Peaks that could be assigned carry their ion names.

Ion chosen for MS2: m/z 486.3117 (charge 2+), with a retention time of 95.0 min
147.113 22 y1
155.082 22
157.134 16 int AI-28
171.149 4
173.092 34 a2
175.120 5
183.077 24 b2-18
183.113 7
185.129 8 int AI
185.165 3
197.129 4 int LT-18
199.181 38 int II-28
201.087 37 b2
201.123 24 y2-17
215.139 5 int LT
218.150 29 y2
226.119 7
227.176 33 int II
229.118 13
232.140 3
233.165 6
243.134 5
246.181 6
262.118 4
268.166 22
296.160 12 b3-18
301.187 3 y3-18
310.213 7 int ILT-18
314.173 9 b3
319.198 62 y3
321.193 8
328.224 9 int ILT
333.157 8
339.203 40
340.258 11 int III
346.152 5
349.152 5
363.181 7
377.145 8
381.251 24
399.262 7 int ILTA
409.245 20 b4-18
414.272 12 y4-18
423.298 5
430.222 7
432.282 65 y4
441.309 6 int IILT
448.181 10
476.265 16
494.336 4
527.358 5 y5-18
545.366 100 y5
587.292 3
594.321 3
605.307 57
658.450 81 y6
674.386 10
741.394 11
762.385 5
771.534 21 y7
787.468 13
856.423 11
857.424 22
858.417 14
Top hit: EAIIILTAK (confidence 0.99)
Error: +2.6 ppm; Bonds covered: 7 of 8; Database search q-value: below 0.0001; Residues whose order the peaks leave open: E1-A2

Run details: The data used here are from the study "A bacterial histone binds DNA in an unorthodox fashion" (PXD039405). Experimental condition: organism: Bdellovibrio bacteriovorus; material: cells; extract: whole cell extract; method: Q Exactive, HCD, 120 min gradient. Protease for the digest: trypsin. Fragmentation used: HCD.